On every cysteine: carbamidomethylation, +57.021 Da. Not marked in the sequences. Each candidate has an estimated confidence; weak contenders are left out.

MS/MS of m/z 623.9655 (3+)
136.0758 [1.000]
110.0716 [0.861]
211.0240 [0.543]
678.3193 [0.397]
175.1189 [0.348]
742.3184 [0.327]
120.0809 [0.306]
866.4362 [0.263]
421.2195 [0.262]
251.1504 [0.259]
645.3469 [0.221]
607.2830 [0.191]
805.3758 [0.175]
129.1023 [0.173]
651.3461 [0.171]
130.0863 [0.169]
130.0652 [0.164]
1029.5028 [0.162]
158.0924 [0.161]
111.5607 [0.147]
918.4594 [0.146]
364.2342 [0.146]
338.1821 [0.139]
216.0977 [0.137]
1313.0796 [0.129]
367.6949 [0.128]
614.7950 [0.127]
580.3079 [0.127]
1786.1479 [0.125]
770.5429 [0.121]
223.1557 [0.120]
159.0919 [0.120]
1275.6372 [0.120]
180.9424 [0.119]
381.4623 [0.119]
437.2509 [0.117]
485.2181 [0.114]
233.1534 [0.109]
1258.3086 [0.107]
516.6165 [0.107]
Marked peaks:
110.0716 → immonium H
136.0758 → immonium Y
158.0924 → y1-NH3
175.1189 → y1
216.0977 → internal-TN
223.1557 → a2
251.1504 → b2
364.2342 → b3
367.6949 → b7-H2O++
421.2195 → y3-CH4SO
485.2181 → y3
580.3079 → b5
607.2830 → y5-CH4SO
651.3461 → b6
678.3193 → y6-CH4SO
742.3184 → y6
866.4362 → b8
1029.5028 → b9
Best match: HLISEATNYVAADYM[+15.9949]R (very high, 99%)
Mods: oxidation on M15
Formula: C81H124N22O27S
Mass error: +1.1 ppm
Explained intensity: 59%
Bond coverage: 9 of 15
Species: Escherichia coli
Order taken from the database: H1-L2, S4-E5, T7-N8, A11-D13, Y14-M15

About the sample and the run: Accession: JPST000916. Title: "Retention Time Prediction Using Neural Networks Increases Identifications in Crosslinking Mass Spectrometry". The sample is from Escherichia coli. Sample details: strain: K-12 BW25113; material: cell lysate (soluble high molecular weight proteome); treatment: crosslinked with disuccinimidyl suberate; extract: SEC fractions pooled, SCX and hSAX fractionation; fraction: SCX 18, hSAX 10. Proteins were cut into peptides with trypsin. Source instrument: Q Exactive.